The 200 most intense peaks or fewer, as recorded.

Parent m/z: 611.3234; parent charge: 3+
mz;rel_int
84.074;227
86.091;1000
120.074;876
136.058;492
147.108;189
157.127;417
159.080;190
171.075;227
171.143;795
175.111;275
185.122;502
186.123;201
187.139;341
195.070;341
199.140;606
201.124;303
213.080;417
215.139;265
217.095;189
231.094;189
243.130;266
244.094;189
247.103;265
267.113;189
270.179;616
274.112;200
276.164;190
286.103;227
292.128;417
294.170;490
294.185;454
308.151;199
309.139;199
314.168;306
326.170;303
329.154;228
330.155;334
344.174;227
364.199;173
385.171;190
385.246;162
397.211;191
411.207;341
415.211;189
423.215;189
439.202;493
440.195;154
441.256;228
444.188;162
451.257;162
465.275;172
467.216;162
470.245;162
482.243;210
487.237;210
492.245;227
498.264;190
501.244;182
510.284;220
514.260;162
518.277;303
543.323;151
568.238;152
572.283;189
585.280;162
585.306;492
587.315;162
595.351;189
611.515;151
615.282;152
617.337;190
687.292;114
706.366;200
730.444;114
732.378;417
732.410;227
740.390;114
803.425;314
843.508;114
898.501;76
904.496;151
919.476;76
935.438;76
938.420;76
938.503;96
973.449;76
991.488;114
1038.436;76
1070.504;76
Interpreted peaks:
* 294.185 = y2 +FK
* 441.256 = y3 +F
* 498.264 = y4 +G
* 585.306 = y5 +S
* 732.378 = y6 +F
* 803.425 = y7 +A
* 991.488 = y9 +ST
* 199.140 = b2 +VV
* 270.179 = b3 +A
* 487.237 = y9-H2O++
* 595.351 = b6-H2O
Assignment: VVALETLDSTAFSGFFK (prob. 99%)
Theoretical neutral mass: 1830.9404 Da
Error: +4.4 ppm
Backbone bonds with an ion: 9 of 16
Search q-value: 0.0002
Order not shown by the fragments: L4-D8, S9-T10, F16-K17

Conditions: The sample material stems from Klebsiella pneumoniae. Sample conditions: extract: phosphopeptide enrichment. Digestion enzyme: trypsin. Spectra from TripleTOF 5600.